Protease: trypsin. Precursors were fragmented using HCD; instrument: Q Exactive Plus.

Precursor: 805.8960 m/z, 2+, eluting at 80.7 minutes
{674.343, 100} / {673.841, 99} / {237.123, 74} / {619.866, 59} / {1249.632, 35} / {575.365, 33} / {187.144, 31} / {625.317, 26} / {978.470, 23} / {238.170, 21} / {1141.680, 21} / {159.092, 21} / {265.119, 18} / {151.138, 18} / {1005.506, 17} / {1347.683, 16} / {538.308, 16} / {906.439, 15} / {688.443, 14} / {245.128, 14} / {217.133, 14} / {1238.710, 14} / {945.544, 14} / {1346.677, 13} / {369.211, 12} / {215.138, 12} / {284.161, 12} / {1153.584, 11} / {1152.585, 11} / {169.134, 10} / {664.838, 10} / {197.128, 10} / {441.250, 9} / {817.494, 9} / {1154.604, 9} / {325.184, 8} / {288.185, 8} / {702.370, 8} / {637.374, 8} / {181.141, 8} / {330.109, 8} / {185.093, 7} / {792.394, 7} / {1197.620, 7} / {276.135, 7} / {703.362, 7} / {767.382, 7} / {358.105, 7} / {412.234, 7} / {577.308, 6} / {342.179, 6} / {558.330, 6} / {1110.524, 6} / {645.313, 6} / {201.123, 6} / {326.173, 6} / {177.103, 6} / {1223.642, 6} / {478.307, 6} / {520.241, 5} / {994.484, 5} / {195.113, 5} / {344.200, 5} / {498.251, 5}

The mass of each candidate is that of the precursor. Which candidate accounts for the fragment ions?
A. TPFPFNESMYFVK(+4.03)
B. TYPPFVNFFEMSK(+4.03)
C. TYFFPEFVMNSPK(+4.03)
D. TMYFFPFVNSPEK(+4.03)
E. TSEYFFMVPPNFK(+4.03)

(B)
b and y ions with a match: 1 for A, 14 for B, 4 for C, 1 for D and 1 for E.

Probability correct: 99%
Interpreted peaks:
* 151.138 = y(1)
* 237.123 = a(2)
* 238.170 = y(2)
* 265.119 = b(2)
* 342.179 = int. PPF
* 344.200 = int. PFV
* 369.211 = y(3)
* 441.250 = int. PPFV
* 498.251 = y(4)
* 625.317 = y(10)++
* 645.313 = y(5)
* 664.838 = y(11)-H2O++
* 673.841 = y(11)++
* 674.343 = y(11)++ 13C
* 792.394 = y(6)
* 906.439 = y(7)
* 1005.506 = y(8)
* 1152.585 = y(9)
* 1153.584 = y(9) 13C
* 1249.632 = y(10)
* 1346.677 = y(11)
* 1347.683 = y(11) 13C